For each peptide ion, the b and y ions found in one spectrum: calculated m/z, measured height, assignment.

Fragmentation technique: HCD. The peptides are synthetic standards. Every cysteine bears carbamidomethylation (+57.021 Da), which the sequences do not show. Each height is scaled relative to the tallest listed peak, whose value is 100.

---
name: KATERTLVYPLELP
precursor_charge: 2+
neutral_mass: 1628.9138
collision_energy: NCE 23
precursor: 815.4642
masses: [116.071,229.155,358.197,531.801,568.334,580.327,636.869,701.390,731.397,757.932,899.531,1062.594,1272.731,1401.774,1514.858]
heights: [3,5,1,2,6,1,5,43,4,100,6,9,1,2,1]
assignment: ["y1","y2","y3","b9²⁺","y5","b10²⁺","b11²⁺","b12²⁺","y6","b13²⁺","b8","b9","b11","b12","b13"]

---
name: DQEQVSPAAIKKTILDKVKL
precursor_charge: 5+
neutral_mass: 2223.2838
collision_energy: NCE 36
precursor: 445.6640
masses: [132.102,244.093,260.197,358.239,359.265,373.135,414.781,465.305,480.989,487.360,501.194,513.340,529.353,542.350,593.400,600.262,602.387,649.942,685.461,715.471,720.979,828.555,929.603,1057.698]
heights: [61,79,92,7,10,46,6,5,12,11,60,100,8,28,13,28,26,11,18,21,31,6,13,5]
assignment: ["y1","b2","y2","y6²⁺","y3","b3","y7²⁺","y8²⁺","y13³⁺","y4","b4","y14³⁺","y9²⁺","y15³⁺","y10²⁺","b5","y5","y11²⁺","y12²⁺","y6","y13²⁺","y7","y8","y9"]

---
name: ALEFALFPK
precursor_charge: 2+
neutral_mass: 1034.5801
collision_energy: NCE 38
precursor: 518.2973
masses: [147.113,185.128,244.166,288.181,314.171,391.234,461.239,504.318,532.277,575.355,722.424,851.466,964.550]
heights: [13,44,100,1,6,38,14,8,2,15,21,20,1]
assignment: ["y1","b2","y2","y5²⁺","b3","y3","b4","y4","b5","y5","y6","y7","y8"]

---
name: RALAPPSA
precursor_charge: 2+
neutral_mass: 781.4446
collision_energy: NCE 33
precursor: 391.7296
masses: [177.087,206.637,228.146,255.163,274.140,341.230,371.193,412.267,509.319,693.404]
heights: [1,1,1,1,5,9,3,100,4,1]
assignment: ["y2","b4²⁺","b2","b5²⁺","y3","b3","y4","b4","b5","b7"]

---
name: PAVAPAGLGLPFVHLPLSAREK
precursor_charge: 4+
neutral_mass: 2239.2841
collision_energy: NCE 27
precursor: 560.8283
masses: [147.113,169.097,268.166,339.203,400.735,465.270,502.965,507.293,521.972,525.806,559.666,564.314,575.341,634.703,648.875,658.383,677.398,697.401,734.420,782.454,800.462,847.504,867.507,913.547,1050.605]
heights: [1,2,2,13,3,26,2,2,1,3,2,26,2,3,3,2,2,100,29,24,10,4,4,2,2]
assignment: ["y1","b2","b3","b4","y7²⁺","y12³⁺","y13³⁺","b6","y14³⁺","y9²⁺","y15³⁺","b7","y10²⁺","y18³⁺","y11²⁺","y19³⁺","b8","y12²⁺","b9","y14²⁺","y7","b10","y16²⁺","y8","y9"]

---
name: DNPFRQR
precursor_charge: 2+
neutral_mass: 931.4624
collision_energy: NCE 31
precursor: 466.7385
masses: [175.119,230.077,303.178,303.677,327.130,352.204,409.225,459.279,606.347,630.299,703.400,758.358]
heights: [8,5,3,1,1,16,100,1,1,2,2,2]
assignment: ["y1","b2","y2","y4²⁺","b3","y5²⁺","y6²⁺","y3","y4","b5","y5","b6"]

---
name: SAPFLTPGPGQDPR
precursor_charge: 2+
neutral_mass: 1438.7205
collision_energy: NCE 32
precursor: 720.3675
masses: [159.076,175.119,256.129,272.172,387.199,403.198,412.206,462.730,516.282,617.329,641.333,669.331,726.353,823.406,924.453,1037.537,1184.606,1281.659]
heights: [1,2,4,99,1,4,2,1,4,3,4,3,7,100,29,13,4,1]
assignment: ["b2","y1","b3","y2","y3","b4","y8²⁺","y9²⁺","b5","b6","y12²⁺","y6","y7","y8","y9","y10","y11","y12"]

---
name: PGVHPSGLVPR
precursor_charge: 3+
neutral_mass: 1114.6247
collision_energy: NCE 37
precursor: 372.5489
masses: [155.081,175.119,196.108,254.150,272.172,363.219,371.240,373.203,391.209,541.346,628.378,725.430]
heights: [39,100,11,13,68,32,21,27,21,66,97,98]
assignment: ["b2","y1","b4²⁺","b3","y2","y7²⁺","y3","b8²⁺","b4","y5","y6","y7"]